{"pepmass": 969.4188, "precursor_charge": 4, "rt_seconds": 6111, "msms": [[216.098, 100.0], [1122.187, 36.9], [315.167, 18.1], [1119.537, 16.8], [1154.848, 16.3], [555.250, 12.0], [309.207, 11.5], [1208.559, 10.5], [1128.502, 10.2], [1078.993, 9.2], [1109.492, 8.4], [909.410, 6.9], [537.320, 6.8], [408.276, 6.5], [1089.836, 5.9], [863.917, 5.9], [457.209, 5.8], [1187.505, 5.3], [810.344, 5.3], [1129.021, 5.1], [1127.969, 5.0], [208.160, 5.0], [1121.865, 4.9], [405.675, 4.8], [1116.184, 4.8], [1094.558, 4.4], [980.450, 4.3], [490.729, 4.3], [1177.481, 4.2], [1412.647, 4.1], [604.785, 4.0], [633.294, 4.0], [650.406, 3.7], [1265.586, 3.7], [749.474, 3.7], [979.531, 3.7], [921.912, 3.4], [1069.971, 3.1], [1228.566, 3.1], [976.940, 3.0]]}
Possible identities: {"SQVPPFDSHEVAEVGFS[+79.9663]S[+79.9663]NDDEDK[+4.0251]DDDVIEVTGK[+4.0251]": "tentative, 50%", "SQVPPFDS[+79.9663]HEVAEVGFS[+79.9663]SNDDEDK[+4.0251]DDDVIEVTGK[+4.0251]": "speculative, 20%", "SQVPPFDS[+79.9663]HEVAEVGFSS[+79.9663]NDDEDK[+4.0251]DDDVIEVTGK[+4.0251]": "speculative, 20%"}
These differ only in where the modification sits.
Protein match: Helicase ARIP4 (RAD54L2, Q9Y4B4) | Measured neutral mass: 3873.646 Da
Fragment assignments for the leading candidate:
mz,ion
216.098,b2
315.167,b3
309.207,y3
537.320,y5
408.276,y4
863.917,b16(2+)
457.209,int(PPFD)
1187.505,y31(3+)
1127.969,y20-H3PO4(2+)
208.160,y2
1094.558,y10
650.406,y6
749.474,y7
979.531,y9

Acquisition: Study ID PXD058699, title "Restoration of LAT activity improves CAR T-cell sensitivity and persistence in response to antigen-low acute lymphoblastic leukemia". The sample under study is from Homo sapiens. The enzyme used for digestion was trypsin. Mass spectrometer Q Exactive HF-X, fragmentation HCD.